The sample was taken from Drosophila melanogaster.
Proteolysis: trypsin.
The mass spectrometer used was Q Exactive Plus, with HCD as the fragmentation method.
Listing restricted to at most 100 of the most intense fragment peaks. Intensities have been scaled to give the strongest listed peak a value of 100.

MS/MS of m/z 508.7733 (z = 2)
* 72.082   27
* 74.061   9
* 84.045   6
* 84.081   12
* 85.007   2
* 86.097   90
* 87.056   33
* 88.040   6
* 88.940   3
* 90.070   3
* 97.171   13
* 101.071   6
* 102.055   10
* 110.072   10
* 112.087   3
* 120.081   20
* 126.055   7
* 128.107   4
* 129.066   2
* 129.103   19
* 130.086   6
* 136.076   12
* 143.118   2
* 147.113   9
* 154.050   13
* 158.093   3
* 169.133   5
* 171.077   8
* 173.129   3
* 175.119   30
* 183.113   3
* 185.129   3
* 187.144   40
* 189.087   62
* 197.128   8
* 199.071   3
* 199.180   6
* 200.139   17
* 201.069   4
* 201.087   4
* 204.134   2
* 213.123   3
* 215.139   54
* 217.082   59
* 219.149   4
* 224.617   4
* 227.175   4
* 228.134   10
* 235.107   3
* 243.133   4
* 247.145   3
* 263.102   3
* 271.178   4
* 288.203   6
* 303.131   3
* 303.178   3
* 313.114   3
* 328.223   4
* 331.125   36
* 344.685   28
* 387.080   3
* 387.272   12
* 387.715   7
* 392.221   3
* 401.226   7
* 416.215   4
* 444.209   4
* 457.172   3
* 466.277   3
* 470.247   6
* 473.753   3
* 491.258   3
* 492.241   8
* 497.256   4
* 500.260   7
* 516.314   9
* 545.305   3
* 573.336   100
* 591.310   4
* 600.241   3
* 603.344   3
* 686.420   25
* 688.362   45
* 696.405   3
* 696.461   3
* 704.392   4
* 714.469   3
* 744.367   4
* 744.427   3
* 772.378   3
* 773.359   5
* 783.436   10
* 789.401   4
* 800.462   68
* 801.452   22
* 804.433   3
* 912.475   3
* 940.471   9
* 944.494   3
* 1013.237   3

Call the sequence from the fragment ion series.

Given a precursor m/z of 508.7733 and a charge of 2+, the neutral mass equals 1015.532 Da.

y series, C-terminal end first, starting from the mass of water plus a proton (19.018):
y1 175.119: +156.101 = R
y2 288.203: +113.084 = L/I
y3 387.272: +99.069 = V
y4 516.314: +129.042 = E
y5 573.336: +57.022 = G
y6 686.420: +113.084 = L/I
y7 800.462: +114.042 = N
How far from the last y ion to MH+? 216.08 = possibly D + T, or E + S

b series (read from the N-terminus; start 1.007, a proton):
b2 217.082: +216.075 = possibly D + T, or E + S
b3 331.125: +114.043 = N
b4 444.209: +113.084 = L/I

From these steps alone: <gap 216.075>NLGEVLR. I and L are not distinguished.

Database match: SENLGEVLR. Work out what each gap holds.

- SE: calculated 216.075, observed 216.075
Total: 1015.530 Da calculated, 1015.532 Da from the precursor.

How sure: almost certain
Peak assignments:
* 175.119 = y1
* 288.203 = y2
* 387.272 = y3
* 516.314 = y4
* 573.336 = y5
* 686.420 = y6
* 800.462 = y7
* 217.082 = b2
* 331.125 = b3
* 444.209 = b4
* 158.093 = y1-17
* 271.178 = y2-17
* 783.436 = y7-17
* 392.221 = y7-17^2
* 912.475 = y8-17
* 199.071 = b2-18
* 313.114 = b3-18
* 189.087 = a2
* 303.131 = a3
* 416.215 = a4
* 500.260 = parent-17^2
* 200.139 = int. NL-28
* 228.134 = int. NL
* 72.082 = Imm-V
* 84.045 = Imm-E-18
* 86.097 = Imm-L/I
* 87.056 = Imm-N
* 102.055 = Imm-E
* 112.087 = Imm-R-17
Probably co-isolated: TLLPVETSR [z=2] - b2 215.139, b3 328.223, y4 492.241, y5 591.310, y6 688.362, y7 801.452